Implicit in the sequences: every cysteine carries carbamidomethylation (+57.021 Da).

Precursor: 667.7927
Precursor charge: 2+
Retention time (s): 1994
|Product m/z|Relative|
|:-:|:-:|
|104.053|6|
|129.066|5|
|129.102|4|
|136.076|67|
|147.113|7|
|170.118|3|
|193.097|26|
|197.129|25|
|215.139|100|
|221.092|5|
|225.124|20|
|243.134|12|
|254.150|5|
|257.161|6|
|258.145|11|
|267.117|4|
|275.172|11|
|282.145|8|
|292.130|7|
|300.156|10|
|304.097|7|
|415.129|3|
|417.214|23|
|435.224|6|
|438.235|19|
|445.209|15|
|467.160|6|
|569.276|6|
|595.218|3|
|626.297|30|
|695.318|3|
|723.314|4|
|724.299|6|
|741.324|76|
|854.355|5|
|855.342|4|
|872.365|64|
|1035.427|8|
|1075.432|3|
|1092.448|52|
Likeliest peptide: EIGYMN(deam)GMYQK
Match confidence: very strong
Error: +1.9 ppm | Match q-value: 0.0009 | Measured neutral mass: 1333.571 Da | Residues the ladder does not order: E1-I2
Fragment ions: 215.139 a2, 741.324 y6, 136.076 imm. Y, 872.365 y7, 1092.448 y9, 626.297 y5, 193.097 internal GY-CO, 225.124 b2-H2O, 438.235 y3, 445.209 b4-H2O, 243.134 b2, 275.172 y2, 258.145 y2-NH3, 300.156 b3, 282.145 b3-H2O, 1035.427 y8, 292.130 internal YQ, 147.113 y1, 304.097 internal MN(deam)G, 724.299 y6-NH3, 257.161 y2-H2O, 104.053 imm. M, 569.276 y4, 467.160 internal GYMN(deam), 221.092 internal GY, 855.342 y7-NH3, 129.102 y1-H2O, 1075.432 y9-NH3

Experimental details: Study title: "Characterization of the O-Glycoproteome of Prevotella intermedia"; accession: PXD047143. The sample comes from Prevotella intermedia ATCC 25611 = DSM 20706. Experimental condition: strain: ATCC 25611. Protein cleavage by trypsin. MS used: Orbitrap Fusion Lumos.